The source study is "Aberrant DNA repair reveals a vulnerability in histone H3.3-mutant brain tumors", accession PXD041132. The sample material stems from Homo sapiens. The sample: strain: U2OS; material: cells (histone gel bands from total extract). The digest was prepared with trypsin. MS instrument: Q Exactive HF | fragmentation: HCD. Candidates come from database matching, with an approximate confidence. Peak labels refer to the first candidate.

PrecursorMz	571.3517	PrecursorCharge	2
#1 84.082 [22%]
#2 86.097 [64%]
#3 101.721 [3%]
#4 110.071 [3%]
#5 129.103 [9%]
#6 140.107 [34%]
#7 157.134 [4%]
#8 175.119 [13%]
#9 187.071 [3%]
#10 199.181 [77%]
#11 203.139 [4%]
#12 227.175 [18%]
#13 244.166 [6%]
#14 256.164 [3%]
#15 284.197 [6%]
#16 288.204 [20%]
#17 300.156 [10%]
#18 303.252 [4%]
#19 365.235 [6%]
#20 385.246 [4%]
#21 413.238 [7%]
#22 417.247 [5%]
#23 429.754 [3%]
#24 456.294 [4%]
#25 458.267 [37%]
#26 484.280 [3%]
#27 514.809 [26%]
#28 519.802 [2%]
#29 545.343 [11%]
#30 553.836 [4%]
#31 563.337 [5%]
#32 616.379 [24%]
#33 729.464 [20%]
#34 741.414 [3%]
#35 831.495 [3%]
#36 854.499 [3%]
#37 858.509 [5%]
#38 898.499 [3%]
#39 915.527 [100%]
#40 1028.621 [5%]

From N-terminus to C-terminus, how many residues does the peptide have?
Peptide length = 10 residues.

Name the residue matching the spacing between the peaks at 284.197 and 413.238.
The distance between the peaks is 129.041, which fits the residue mass of glutamate (E), 129.043.

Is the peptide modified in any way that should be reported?
No modification to report.

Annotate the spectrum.
y1 +R (175.12) | y2 +I (288.20) | y3 +E (417.25) | y4 +K (545.34) | y5 +A (616.38) | y6 +L (729.46) | y6 2+ (365.24) | y7 +E (858.51) | y7 2+ (429.75) | y8 +G (915.53) | y8 2+ (458.27) | y9 +I (1028.62) | y9 2+ (514.81) | b2 +LI (227.18) | b3 +G (284.20) | b4 +E (413.24) | b8 (854.50) | y8-NH3 (898.50) | a2 (199.18) | a4 (385.25) | int(GE) (187.07) | int(IGE) (300.16) | Imm-K-NH3 (84.08) | Imm-L/I (86.10)

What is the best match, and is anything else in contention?
LIGELAKEIR
Assignment confidence: secure

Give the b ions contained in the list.
b2, b3, b4 and b8.